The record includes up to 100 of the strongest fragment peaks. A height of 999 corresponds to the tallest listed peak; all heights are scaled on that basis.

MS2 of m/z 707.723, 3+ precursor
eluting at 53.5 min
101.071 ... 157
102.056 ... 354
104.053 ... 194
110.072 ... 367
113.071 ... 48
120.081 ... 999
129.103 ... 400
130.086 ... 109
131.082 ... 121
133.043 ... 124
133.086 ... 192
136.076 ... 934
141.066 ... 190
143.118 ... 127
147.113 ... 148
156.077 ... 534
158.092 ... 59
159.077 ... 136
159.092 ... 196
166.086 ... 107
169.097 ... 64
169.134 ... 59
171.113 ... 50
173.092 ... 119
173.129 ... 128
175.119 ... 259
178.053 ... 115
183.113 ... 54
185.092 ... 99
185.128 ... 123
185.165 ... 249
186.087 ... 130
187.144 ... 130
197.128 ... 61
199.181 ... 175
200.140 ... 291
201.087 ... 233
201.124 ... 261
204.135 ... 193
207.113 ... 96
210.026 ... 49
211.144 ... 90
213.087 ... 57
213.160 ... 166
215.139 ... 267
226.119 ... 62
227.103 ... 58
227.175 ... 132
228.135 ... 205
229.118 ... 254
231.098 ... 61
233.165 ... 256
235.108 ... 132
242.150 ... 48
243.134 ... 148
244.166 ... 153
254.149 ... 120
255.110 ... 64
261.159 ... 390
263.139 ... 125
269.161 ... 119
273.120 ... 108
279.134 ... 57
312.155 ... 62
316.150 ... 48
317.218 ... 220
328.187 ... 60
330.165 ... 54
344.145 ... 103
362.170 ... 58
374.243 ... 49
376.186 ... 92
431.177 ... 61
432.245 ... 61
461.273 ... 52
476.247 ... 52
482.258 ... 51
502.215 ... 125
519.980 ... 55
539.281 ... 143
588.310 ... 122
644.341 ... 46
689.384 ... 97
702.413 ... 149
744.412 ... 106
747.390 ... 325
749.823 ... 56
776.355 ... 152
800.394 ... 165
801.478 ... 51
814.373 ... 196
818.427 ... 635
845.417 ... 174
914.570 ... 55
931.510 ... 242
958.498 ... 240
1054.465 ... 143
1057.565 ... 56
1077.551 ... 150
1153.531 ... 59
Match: KKLETEYANLLASLDDIGK (prob. 0.99)
Modifications: none
Molecular formula: C94H157N23O32
Monoisotopic mass: 2120.1365 Da
Explained intensity: 26%
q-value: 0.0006
Neutral mass: 2120.147 Da
Explained peaks:
102.056  immonium E
129.103  b2 2+
130.086  y1-NH3
136.076  immonium Y
147.113  y1
204.135  y2
316.150  internal-SLD
317.218  y3
344.145  internal-LDD
431.177  internal-SLDD
432.245  y4
482.258  b8 2+
539.281  b9 2+
747.390  y7
818.427  y8
931.510  y9
1077.551  b9
Probable second peptide in the scan: IGRPEYELVQNMIDTVNK [z=3] - b2 171.113, y4 461.273, y6 689.384, b7 845.417, b8 958.498, b9 1057.565

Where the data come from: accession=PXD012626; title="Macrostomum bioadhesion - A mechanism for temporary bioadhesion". Taxon: Macrostomum lignano. Experimental condition: strain: DV1; material: tail tissue; extract: deglycosylated. Proteins were digested with trypsin. Spectra from Q Exactive, fragmentation method HCD.